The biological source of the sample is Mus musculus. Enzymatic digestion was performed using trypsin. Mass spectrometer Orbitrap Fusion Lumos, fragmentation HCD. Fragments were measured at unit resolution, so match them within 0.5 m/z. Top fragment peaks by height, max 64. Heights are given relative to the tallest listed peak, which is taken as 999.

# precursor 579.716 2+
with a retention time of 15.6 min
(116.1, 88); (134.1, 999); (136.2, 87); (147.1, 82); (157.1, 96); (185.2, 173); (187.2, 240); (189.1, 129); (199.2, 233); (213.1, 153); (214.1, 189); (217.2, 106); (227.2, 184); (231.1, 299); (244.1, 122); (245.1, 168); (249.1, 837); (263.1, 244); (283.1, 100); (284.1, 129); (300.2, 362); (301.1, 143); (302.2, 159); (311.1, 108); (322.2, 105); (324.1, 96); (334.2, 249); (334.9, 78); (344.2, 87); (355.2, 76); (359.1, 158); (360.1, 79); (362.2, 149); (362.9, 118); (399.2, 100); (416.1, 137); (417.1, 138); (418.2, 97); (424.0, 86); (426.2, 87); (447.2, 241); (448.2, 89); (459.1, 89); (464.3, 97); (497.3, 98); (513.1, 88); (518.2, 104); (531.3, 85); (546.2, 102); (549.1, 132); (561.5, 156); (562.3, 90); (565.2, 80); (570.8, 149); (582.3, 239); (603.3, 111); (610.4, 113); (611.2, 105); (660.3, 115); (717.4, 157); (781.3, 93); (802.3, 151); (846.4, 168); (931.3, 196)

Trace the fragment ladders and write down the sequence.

The precursor's neutral mass is 1157.417 Da, given m/z 579.716 and charge 2+.

From a start of water plus a proton (19.018), the y ions read from the C-terminal end:
y1 134.1: +115.1 = D
y2 249.1: +115.0 = D
y? 549.1: +300.0 = a gap consistent with H + Y, or N + W
From the end of the y ladder to the whole peptide (MH+): 609.3 = unidentified residues

Stepping through the b ions from the N-terminus, beginning from a proton (1.007):
b2 185.2: +184.2 = a gap consistent with A + L/I, or P + S
b3 300.2: +115.0 = D
b4 447.2: +147.0 = possibly F, or M(+15.99)
b? 781.3: +334.1 = unidentified residues
Taking water and the last b ion from MH+ leaves 359.1 = unidentified residues

Between the cleavages of b 447.2 and y 549.1, by the precursor mass: 163.1 = Y
Between the cleavages of b 781.3 and y 549.1, by the precursor mass: 171.0 = a gap consistent with G + N
Between the cleavages of b 781.3 and y 249.1, by the precursor mass: 129.0 = E

Reading, N- to C-terminus: [gap 184.2]D[gap 147.0]Y[gap 171.0]EDD (unresolved stretches are given as masses).

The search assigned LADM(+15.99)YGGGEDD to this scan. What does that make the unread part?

The gap of 184.2 is LA, calculated 184.121.
The gap of 147.0 is M(+15.99), calculated 147.035.
The gap of 171.0 is GGG, calculated 171.064.
Its calculated mass is 1157.418 Da, and the precursor gives 1157.417.

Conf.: confident
Assigned peaks: {"y1-H2O": 116.1, "y1": 134.1, "immonium Y": 136.2, "a2": 157.1, "b2": 185.2, "y2-H2O": 231.1, "y2": 249.1, "b3": 300.2, "y4-H2O": 417.1, "b4": 447.2, "b4 isotope": 448.2, "y6": 549.1, "precursor-H2O 2+": 570.8, "b8": 781.3}